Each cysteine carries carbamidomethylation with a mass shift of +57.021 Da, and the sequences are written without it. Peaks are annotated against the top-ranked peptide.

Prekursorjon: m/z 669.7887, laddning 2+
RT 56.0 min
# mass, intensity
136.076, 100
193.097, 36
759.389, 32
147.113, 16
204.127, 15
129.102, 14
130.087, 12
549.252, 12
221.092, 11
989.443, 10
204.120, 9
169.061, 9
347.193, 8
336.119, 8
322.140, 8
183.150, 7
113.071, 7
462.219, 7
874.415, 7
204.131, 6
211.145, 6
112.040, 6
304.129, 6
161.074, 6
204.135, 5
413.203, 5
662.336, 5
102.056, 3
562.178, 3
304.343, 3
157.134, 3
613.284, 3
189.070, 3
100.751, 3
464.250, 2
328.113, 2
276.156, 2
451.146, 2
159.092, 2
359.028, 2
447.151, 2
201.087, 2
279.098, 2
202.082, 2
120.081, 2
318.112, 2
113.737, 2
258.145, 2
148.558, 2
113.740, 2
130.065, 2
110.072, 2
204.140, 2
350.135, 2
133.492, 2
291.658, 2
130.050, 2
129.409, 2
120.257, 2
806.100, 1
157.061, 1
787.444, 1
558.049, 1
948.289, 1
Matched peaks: 147.113 (y1+ +K); 276.156 (y2+ +E); 347.193 (y3+ +A); 462.219 (y4+ +D); 549.252 (y5+ +S); 662.336 (y6+ +I); 759.389 (y7+ +P); 874.415 (y8+ +D); 989.443 (y9+ +D); 130.050 (b1+ +[+42.0106]-S); 350.135 (b3+ +GY); 129.102 (y1-H2O+); 130.087 (y1-NH3+); 258.145 (y2-H2O+); 169.061 (b2-H2O+); 447.151 (b4-H2O+); 562.178 (b5-H2O+); 102.056 (a1+); 322.140 (a3+); 183.150 (internal PI-CO); 193.097 (internal GY-CO); 201.087 (internal AE); 211.145 (internal PI); 221.092 (internal GY); 279.098 (internal YD); 328.113 (internal DDP); 336.119 (internal GYD); 413.203 (internal DPIS); 451.146 (internal GYDD); 613.284 (internal PISDAE); 136.076 (imm. Y)
Sequence: [+42.0106]-SGYDDPISDAEK (prob. 99%)
Molecular formula: C56H83N13O25; Error: +0.4 ppm; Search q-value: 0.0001

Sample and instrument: The sample was digested using trypsin. The mass spectrometer was Q Exactive.